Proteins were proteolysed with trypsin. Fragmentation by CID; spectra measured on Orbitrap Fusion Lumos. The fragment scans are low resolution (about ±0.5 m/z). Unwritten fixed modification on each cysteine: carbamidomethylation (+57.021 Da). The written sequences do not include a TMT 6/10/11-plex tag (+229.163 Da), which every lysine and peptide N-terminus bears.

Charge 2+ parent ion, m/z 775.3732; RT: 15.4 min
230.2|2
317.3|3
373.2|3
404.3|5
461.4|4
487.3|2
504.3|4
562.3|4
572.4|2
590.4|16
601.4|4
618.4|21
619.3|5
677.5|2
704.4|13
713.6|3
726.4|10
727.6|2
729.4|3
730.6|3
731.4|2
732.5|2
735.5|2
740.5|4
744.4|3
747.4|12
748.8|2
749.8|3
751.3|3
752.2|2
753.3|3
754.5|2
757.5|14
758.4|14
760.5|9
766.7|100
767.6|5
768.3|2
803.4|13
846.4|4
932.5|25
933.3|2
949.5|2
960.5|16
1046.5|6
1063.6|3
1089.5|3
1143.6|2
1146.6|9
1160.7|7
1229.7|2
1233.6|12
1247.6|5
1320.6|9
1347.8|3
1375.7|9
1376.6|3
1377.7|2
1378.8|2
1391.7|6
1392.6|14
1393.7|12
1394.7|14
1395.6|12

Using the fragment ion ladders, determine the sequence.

The precursor ion (m/z 775.3732, charge 2+) has a neutral mass of 1548.732 Da.

y-ion series, C-terminus onward, starting at 19.018 (water plus a proton):
y(n) 504.3: +485.3 = a mass that would fit K(+229.16) + Q
y(n) 618.4: +114.1 = N
y(n) 747.4: +129.0 = E
y(n) 846.4: +99.0 = V
y(n) 960.5: +114.1 = N
y(n) 1089.5: +129.0 = E
y(n) 1146.6: +57.1 = G
y(n) 1233.6: +87.0 = S
Last y ion to whole peptide (MH+): 316.1 = S with the terminal +229.16

Starting from a proton (1.007), the b series reads from the N-terminus:
b1 317.3: +316.3 = S with the terminal +229.16
b2 404.3: +87.0 = S
b3 461.4: +57.1 = G
b4 590.4: +129.0 = E
b5 704.4: +114.0 = N
b6 803.4: +99.0 = V
b7 932.5: +129.1 = E
b8 1046.5: +114.0 = N
b9 1160.7: +114.2 = N
b10 1247.6: +86.9 = S
b11 1375.7: +128.1 = Q
Subtract the last b ion from the whole peptide (MH+, less water): 156.0 = R

Calculated mass 1548.733 Da; matched peptide SSGENVENNSQR.

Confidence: near certain
Peaks accounted for: 317.3 b1; 373.2 y3-NH3; 404.3 b2; 461.4 b3; 487.3 y4-NH3; 504.3 y4; 572.4 b4-H2O; 590.4 b4; 601.4 y5-NH3; 618.4 y5; 619.3 y5 iso1; 704.4 b5; 729.4 y6-H2O; 747.4 y6; 766.7 precursor-H2O^2; 803.4 b6; 846.4 y7; 932.5 b7; 933.3 b7 iso1; 960.5 y8; 1046.5 b8; 1089.5 y9; 1143.6 b9-NH3; 1146.6 y10; 1160.7 b9; 1229.7 b10-H2O; 1233.6 y11; 1247.6 b10; 1375.7 b11; 1376.6 b11 iso1